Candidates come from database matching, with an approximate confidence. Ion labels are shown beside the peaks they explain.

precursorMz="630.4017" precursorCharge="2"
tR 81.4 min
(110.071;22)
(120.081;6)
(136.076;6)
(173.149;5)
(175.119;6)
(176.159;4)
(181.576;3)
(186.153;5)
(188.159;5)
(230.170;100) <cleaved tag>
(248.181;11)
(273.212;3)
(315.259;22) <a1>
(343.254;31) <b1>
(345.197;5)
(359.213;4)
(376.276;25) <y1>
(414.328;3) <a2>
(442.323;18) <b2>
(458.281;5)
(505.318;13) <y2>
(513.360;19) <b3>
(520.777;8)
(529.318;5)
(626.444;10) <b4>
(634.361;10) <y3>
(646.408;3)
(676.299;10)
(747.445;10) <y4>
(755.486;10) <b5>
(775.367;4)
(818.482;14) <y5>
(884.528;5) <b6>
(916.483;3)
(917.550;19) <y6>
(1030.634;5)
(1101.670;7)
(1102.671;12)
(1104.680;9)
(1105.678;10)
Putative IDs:
- (tmt)-IVALEEK(tmt), 0.95
Modified residues: a TMT 6/10/11-plex tag on the N-terminus and a TMT 6/10/11-plex tag on K7
Formula: C52[13C]8H104N10[15N]2O16
Calculated monoisotopic mass: 1258.7902 Da
Intensity explained: 65%
Precursor neutral mass: 1258.789 Da

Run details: The sample derives from Mus musculus. Proteins were proteolysed with trypsin. Run on Orbitrap Eclipse, fragmented with HCD.